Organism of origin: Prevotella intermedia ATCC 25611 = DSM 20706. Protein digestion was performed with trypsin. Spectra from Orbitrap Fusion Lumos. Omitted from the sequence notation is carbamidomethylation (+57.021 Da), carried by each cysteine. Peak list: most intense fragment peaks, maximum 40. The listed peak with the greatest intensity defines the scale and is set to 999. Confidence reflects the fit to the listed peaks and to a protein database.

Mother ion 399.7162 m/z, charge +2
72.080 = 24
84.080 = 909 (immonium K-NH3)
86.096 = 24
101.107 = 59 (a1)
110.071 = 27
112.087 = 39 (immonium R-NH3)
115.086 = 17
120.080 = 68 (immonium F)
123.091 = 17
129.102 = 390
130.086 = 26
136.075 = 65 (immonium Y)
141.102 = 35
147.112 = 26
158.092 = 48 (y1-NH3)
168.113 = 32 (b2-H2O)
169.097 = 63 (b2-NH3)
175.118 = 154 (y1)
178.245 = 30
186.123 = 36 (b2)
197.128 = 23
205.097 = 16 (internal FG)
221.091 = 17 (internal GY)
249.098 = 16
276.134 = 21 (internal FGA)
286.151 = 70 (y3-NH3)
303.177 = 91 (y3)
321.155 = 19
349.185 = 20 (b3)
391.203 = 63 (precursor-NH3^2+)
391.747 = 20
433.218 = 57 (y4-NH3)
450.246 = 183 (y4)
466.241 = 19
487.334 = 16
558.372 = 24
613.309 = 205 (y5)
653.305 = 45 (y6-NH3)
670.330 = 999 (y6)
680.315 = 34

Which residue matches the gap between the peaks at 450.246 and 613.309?
Measured gap 163.063 versus residue mass 163.063: a match to tyrosine (Y).

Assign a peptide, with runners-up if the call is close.
* KGYFGAR (high, 99%)

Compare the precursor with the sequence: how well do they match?
With a calculated m/z of 399.7165, the error comes to -0.7 ppm.

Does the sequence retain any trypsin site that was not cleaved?
1 found, after K1.